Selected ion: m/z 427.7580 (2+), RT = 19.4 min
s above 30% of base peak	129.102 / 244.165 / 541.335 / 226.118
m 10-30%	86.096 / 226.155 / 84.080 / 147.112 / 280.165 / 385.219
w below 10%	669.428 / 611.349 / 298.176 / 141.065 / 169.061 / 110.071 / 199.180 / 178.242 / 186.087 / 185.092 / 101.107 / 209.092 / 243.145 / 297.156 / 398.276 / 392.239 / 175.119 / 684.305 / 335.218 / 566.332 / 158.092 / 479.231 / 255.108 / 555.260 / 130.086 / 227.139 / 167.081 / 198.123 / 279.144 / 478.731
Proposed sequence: ANKPSIPK (confidence 99%)
Modified residues: none
Precursor error: -0.8 ppm
Protein: Histidine--tRNA ligase (hisS, A0A0S3UHC6)
Protein positions: 2-9
Taxon: Prevotella intermedia
Neutral mass: 853.501 Da
Order taken from the database: P4-I6
Fragment ions: K-NH3 immonium 84.080; L/I immonium 86.096; K immonium 101.107; y1-H2O 129.102; y1-NH3 130.086; y1 147.112; a2 158.092; int. PS-H2O 167.081; b2-NH3 169.061; int. PS 185.092; b2 186.087; y2-H2O 226.155; y2-NH3 227.139; int. NK 243.145; y2 244.165; int. PSI-H2O 280.165; b3-NH3 297.156; int. PSI 298.176; y6(2+) 335.218; y7(2+) 392.239; y5 541.335; b6 611.349; y6 669.428

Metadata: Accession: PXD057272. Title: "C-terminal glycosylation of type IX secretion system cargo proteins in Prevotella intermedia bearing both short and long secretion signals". Organism: Prevotella intermedia ATCC 25611 = DSM 20706. The digesting enzyme was trypsin. Instrument of acquisition: Orbitrap Fusion Lumos.